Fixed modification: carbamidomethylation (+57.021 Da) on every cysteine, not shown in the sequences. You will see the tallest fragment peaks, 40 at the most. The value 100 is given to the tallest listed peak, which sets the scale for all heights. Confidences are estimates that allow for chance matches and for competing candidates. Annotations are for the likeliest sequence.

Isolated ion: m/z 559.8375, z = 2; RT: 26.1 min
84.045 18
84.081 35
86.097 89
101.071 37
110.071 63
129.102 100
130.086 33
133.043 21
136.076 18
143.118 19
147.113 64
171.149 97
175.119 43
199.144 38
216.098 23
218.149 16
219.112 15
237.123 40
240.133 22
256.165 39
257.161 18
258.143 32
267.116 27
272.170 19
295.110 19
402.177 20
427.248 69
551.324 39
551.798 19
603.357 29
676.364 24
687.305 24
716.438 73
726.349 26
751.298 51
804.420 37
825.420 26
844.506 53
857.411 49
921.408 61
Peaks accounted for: 84.045 is Q-NH3 immonium | 84.081 is K-NH3 immonium | 86.097 is L/I immonium | 101.071 is Q immonium | 129.102 is y1-H2O | 130.086 is y1-NH3 | 136.076 is Y immonium | 147.113 is y1 | 257.161 is y2-H2O | 258.143 is y2-NH3 | 551.324 is p-NH3++ | 603.357 is b5 | 716.438 is b6 | 844.506 is b7
Match: IRGYIIQQK
Probability: 0.99
Runners-up: n/a
Elemental formula: C51H87N15O13; Theoretical neutral mass: 1117.6608 Da; Precursor mass error: -0.3 ppm; Cleavages seen: 4 of 8; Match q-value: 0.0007

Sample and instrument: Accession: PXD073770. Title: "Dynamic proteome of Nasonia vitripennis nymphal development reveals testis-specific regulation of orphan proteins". Origin (species): Nasonia vitripennis. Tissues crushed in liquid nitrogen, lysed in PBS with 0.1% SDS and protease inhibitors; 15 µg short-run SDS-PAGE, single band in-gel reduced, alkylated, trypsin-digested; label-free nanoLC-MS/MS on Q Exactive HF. enzyme=trypsin. Analysis was carried out on Q Exactive HF.